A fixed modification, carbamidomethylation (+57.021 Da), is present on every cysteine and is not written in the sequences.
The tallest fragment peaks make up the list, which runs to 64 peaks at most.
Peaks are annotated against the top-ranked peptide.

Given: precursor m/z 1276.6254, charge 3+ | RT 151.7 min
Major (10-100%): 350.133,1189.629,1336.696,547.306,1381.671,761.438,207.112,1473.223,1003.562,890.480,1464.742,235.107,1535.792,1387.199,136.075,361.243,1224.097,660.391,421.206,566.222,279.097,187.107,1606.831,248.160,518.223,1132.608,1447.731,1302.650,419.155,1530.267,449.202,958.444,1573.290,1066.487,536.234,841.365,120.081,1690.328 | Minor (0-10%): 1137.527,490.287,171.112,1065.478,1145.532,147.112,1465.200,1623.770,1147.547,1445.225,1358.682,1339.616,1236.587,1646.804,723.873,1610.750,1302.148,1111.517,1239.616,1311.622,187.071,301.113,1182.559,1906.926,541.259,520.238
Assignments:
| m/z | ion |
|---|---|
| 147.112 | y1 |
| 248.160 | y2 |
| 361.243 | y3 |
| 490.287 | y4 |
| 547.306 | y5 |
| 660.391 | y6 |
| 761.438 | y7 |
| 890.480 | y8 |
| 1003.562 | y9 |
| 1132.608 | y10 |
| 1189.629 | y11 |
| 1336.696 | y12 |
| 1464.742 | y13 |
| 1535.792 | y14 |
| 1606.831 | y15 |
| 1906.926 | y18 |
| 1224.097 | y24++ |
| 1302.148 | y25++ |
| 1358.682 | y26++ |
| 1387.199 | y27++ |
| 1473.223 | y29++ |
| 1573.290 | y31++ |
| 1646.804 | y32++ |
| 1690.328 | y33++ |
| 235.107 | b2 |
| 350.133 | b3 |
| 449.202 | b4 |
| 536.234 | b5 |
| 1381.671 | b13 |
| 1111.517 | b22++ |
| 1182.559 | b24++ |
| 1447.731 | y13-NH3 |
| 723.873 | y13-H2O++ |
| 518.223 | b5-H2O |
| 1339.616 | b27-H2O++ |
| 207.112 | a2 |
| 421.206 | a4 |
| 171.112 | int. LG |
| 187.071 | int. AD |
| 187.107 | int. VS |
| 279.097 | int. YD |
| 301.113 | int. DAN |
| 541.259 | int. PGSLAD |
| 120.081 | imm. F |
| 136.075 | imm. Y |
| 1302.650 | y25++ isotope |
Top candidate: AYDVSFSLGDGLRPGSLADANDAAQFGELETLGELTK
Est. probability: 99%
Other possibilities: none found
Monoisotopic mass: 3826.8537 Da
Error: +0.2 ppm
Bonds covered: 26 of 36
Residues the ladder does not order: A1-Y2, S7-L8, G9-D10, P14-D19, A20-D22

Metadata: Sample conditions: organism: microbial mat metagenome (Epsilon- and Gammaproteobacteria); material: filamentous microbial biofilm; setting: shallow-water marine gas vent, about 3 m depth; extract: total protein, Laemmli buffer and urea, in-gel trypsin digest; method: label-free nanoLC-MS/MS, C18, Q Exactive HF, data-dependent acquisition. Cleavage enzyme: trypsin.